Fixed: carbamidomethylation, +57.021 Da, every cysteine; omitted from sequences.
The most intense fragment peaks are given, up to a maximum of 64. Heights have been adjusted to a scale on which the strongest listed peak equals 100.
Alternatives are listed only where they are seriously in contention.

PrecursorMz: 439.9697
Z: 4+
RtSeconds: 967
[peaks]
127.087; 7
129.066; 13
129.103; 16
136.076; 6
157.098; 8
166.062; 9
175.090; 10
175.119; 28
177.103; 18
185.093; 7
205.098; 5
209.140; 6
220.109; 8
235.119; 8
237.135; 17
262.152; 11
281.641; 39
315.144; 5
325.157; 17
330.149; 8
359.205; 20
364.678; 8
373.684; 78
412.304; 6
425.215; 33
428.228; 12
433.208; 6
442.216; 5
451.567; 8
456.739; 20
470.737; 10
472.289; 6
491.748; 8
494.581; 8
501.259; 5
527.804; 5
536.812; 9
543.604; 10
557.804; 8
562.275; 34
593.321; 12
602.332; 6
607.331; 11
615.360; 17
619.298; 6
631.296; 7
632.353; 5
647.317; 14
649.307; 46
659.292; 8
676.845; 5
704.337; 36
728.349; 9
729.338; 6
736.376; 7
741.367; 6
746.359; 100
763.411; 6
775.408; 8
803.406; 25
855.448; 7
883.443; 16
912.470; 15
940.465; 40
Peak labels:
y1 175.119
y2 262.152
y3 425.215
y4 562.275
y4^2+ 281.641
y5 649.307
y5^2+ 325.157
y6 746.359
y6^2+ 373.684
y7^2+ 442.216
y8^2+ 491.748
y11^2+ 676.845
y11^3+ 451.567
y12^2+ 741.367
y12^3+ 494.581
y13^3+ 543.604
b2 129.066
y5-H2O 631.296
y6-H2O 728.349
y6-NH3 729.338
y6-H2O^2+ 364.678
y7-H2O^2+ 433.208
PS-CO internal 157.098
GF-CO internal 177.103
PS internal 185.093
GF internal 205.098
VH-CO internal 209.140
HP internal 235.119
VH internal 237.135
imm. Y 136.076
Top hit: AGFEVRDVHPSHYSR (almost certain, 99%)
PTMs: none | Calculated monoisotopic mass: 1755.8441 Da | Precursor error: +3.2 ppm | Matched intensity: 58% | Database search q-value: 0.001 | Residues the ladder does not order: A1-G2, V5-D7

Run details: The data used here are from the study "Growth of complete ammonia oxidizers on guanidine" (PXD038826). The material is from Candidatus Nitrospira inopinata. The proteins were cleaved with trypsin. Fragment spectra were generated by HCD and measured on Q Exactive HF.